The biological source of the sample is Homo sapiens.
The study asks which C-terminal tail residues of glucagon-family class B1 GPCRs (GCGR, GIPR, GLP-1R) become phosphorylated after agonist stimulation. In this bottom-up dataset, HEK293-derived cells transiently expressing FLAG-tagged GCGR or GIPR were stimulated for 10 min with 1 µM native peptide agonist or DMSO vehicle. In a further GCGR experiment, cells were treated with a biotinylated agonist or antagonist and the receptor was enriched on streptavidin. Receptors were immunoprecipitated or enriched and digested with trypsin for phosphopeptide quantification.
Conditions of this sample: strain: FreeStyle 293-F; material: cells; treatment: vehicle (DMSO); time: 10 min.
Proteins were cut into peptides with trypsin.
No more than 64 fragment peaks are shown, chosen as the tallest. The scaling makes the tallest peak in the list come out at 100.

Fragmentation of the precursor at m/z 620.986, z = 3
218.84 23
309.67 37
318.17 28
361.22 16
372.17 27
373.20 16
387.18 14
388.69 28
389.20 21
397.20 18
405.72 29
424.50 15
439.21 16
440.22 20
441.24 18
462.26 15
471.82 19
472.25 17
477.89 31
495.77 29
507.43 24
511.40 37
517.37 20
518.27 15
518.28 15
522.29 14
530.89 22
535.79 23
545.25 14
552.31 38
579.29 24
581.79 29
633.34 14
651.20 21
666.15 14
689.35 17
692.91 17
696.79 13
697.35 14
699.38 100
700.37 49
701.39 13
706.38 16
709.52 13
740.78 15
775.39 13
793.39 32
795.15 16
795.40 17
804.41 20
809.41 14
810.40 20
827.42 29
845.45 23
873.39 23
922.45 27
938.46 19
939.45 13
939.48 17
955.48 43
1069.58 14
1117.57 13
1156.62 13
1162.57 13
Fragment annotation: 699.38: y5, 955.48: y7, 552.31: y4, 793.39: b7, 581.79: b10(2+), 827.42: y6, 810.40: y6-17, 938.46: y7-17, 397.20: b7(2+), 439.21: y3, 809.41: y6-18, 1162.57: b10, 775.39: b7-18
Top candidate: DPVH(cam)TVSLQQFIYEK
Probability: 20%
Lower-ranked matches: (cam)-DPVHTVSLQQFIYEK (confidence 5%)
Same sequence; the site is what is uncertain.
Measured neutral mass: 1859.936 Da